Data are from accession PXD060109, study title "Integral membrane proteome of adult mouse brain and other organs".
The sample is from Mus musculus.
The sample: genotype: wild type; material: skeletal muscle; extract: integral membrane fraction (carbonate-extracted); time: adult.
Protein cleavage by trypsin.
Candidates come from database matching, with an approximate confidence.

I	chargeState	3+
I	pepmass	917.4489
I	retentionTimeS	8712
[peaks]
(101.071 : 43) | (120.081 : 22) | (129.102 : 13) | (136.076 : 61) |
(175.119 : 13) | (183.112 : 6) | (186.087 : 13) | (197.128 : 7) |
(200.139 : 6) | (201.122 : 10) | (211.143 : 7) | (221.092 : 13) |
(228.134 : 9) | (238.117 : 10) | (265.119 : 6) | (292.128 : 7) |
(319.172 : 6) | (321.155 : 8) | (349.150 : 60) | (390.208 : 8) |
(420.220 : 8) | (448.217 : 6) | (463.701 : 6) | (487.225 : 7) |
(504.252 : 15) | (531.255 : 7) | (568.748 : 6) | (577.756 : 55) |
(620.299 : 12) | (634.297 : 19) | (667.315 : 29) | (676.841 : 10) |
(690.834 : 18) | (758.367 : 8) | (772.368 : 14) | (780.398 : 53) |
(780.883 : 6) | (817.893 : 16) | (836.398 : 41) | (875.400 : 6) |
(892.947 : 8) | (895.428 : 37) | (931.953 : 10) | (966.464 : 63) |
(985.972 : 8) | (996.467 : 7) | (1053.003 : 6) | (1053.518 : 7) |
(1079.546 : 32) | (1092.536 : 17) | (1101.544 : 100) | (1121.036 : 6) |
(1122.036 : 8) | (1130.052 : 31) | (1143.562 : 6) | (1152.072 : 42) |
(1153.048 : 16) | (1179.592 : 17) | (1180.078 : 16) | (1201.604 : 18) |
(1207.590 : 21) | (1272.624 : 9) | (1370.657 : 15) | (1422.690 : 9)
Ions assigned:
175.12	y(1)
319.17	y(3)
390.21	y(4)
504.25	y(5)
667.32	y(6)
780.40	y(7)
895.43	y(8)
966.46	y(9)
1079.55	y(10)
1207.59	y(11)
1370.66	y(12)
875.40	y(15)(2+)
931.95	y(16)(2+)
996.47	y(17)(2+)
1053.00	y(18)(2+)
1101.54	y(19)(2+)
1152.07	y(20)(2+)
1201.60	y(21)(2+)
221.09	b(2)
349.15	b(3)
448.22	b(4)
487.23	y(5)-NH3
676.84	y(12)-H2O(2+)
1092.54	y(19)-H2O(2+)
1143.56	y(20)-NH3(2+)
531.26	b(5)-H2O
321.16	a(3)
420.22	a(4)
183.11	VT-H2O internal
186.09	GQ internal
200.14	QV-CO internal
201.12	VT internal
211.14	PL internal
228.13	QV internal
292.13	YQ internal
101.07	Q immonium
136.08	Y immonium
Peptide candidates:
#1 YGQVTPLEIDILYQLADLYNASGR with a calcium ion in place of two protons (+37.947 Da); the site is not settled (0.90)
From protein: Electrogenic aspartate/glutamate antiporter SLC25A12, mitochondrial (Slc25a12, Q8BH59)
Residues: 260-283